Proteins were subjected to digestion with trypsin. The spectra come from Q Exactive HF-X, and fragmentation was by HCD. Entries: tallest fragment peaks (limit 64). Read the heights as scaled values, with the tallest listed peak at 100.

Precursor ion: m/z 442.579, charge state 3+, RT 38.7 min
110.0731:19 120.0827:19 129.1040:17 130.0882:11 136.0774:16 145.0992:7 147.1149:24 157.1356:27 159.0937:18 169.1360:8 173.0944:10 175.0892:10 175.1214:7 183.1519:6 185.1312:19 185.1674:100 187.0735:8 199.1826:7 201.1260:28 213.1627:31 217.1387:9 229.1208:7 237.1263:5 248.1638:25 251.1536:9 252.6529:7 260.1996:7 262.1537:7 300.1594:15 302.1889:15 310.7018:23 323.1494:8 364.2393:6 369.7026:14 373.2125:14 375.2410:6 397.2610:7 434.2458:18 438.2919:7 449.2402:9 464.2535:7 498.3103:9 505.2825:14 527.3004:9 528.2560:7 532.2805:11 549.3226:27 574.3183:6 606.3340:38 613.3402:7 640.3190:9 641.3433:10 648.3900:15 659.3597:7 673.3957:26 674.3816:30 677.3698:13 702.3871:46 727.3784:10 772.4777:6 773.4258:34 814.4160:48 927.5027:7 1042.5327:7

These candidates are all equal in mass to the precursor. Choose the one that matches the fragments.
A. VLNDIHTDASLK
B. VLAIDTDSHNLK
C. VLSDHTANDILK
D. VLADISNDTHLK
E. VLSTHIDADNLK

Answer: D
Matched b and y ions per candidate: 3 for A, 5 for B, 4 for C, 11 for D and 3 for E.

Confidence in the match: secure
Assigned peaks: 110.0731 immonium H, 129.1040 y1-H2O, 130.0882 y1-NH3, 147.1149 y1, 185.1674 a2, 213.1627 b2, 260.1996 y2, 300.1594 int. LAD, 397.2610 y3, 464.2535 y8 2+, 498.3103 y4, 613.3402 y5, 727.3784 y6, 814.4160 y7, 927.5027 y8, 1042.5327 y9
Further peaks fit a co-eluting peptide: LLHGQVATAWTK [z=3] - 248.1638 y2, 364.2393 b3, 434.2458 y3, 505.2825 y4, 549.3226 b5, 606.3340 y5, 648.3900 b6, 677.3698 y6